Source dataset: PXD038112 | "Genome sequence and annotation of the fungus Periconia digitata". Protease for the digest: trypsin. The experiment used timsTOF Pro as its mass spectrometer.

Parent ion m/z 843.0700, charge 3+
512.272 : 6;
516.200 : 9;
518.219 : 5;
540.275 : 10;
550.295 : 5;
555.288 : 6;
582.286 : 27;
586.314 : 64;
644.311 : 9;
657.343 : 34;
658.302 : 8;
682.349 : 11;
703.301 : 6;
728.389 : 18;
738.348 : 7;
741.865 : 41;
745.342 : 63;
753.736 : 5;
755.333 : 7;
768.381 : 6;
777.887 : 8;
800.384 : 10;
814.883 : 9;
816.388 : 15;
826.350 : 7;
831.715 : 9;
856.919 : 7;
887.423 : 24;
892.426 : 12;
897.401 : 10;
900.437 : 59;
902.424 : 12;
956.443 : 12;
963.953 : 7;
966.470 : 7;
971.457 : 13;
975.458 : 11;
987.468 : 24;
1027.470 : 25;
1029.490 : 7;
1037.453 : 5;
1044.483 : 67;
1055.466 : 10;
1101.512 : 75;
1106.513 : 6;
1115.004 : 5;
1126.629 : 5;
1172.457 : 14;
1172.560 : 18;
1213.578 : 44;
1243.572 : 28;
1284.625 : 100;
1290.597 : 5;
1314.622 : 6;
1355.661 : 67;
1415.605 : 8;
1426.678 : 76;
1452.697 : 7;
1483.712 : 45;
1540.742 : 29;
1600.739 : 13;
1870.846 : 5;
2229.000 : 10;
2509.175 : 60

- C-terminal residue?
  That is lysine (K).

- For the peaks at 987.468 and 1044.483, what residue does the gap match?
  The gap equals 57.015 and corresponds to glycine (G), which has a residue mass of 57.021.

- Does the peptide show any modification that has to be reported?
  No modifications to list.

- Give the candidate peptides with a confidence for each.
  IANPDAYAASAPAAAAGGSGDAAPAAAEK
Confidence in the match: 99%

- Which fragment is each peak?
  - b14, 1284.625
- b16, 1426.678
- y13, 1101.512
- b15, 1355.661
- y12, 1044.483
- y6, 586.314
- b7, 745.342
- y10, 900.437
- b17, 1483.712
- b13, 1213.578
- y18^2, 741.865
- y7, 657.343
- b18, 1540.742
- y15, 1243.572
- b6, 582.286
- b11-H2O, 1027.470
- b9, 887.423
- y11, 987.468
- y14, 1172.560
- y8, 728.389
- b8, 816.388
- b10-H2O, 956.443
- y26, 2229.000
- y19-H2O^2, 768.381
- y26-NH3^2, 1106.513
- y16, 1314.622
- b22, 1870.846
- y26^2, 1115.004
- PDAYA internal, 518.219

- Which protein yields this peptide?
  60S acidic ribosomal protein P0 (PDIGIT_LOCUS5201, A0A9W4XTE7), residues 267 to 295.

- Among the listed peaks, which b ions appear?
  b6, b7, b8, b9, b13, b14, b15, b16, b17, b18 and b22.